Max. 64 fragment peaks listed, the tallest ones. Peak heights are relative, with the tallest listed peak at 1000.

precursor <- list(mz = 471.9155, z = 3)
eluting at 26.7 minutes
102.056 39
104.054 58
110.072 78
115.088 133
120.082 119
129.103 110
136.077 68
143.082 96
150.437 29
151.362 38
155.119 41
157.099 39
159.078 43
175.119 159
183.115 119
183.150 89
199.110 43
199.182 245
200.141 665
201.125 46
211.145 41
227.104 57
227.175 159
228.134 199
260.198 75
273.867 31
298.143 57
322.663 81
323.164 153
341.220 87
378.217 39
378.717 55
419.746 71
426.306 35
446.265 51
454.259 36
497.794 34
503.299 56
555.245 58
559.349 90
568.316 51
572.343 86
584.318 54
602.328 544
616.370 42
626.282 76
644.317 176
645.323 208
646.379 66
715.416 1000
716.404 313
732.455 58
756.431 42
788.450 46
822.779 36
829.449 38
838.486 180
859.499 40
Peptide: AAADPEAAASLADIK, probable
Mods: none | Elemental formula: C60H100N16O23 | Matched intensity: 13% | Bonds covered: 7 of 14 | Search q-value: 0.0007 | From protein: IMP cyclohydrolase (C3Y92_18775, A0A4P6I548) | Measured neutral mass: 1412.725 Da
Annotation: 102.056 (imm(E)), 115.088 (a2), 129.103 (y1-H2O), 143.082 (b2), 260.198 (y2), 446.265 (y4), 555.245 (b6), 559.349 (y5), 626.282 (b7), 646.379 (y6), 788.450 (y8), 859.499 (y9)

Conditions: Experimental condition: material: cells; genotype: wild type; treatment: electron donor: methanol; dose: 20 mM; medium: sulfate basal medium with cobalt and vitamin B12; time: mid-exponential phase. Digestion was done with trypsin. Instrument: Orbitrap Exploris 480, HCD.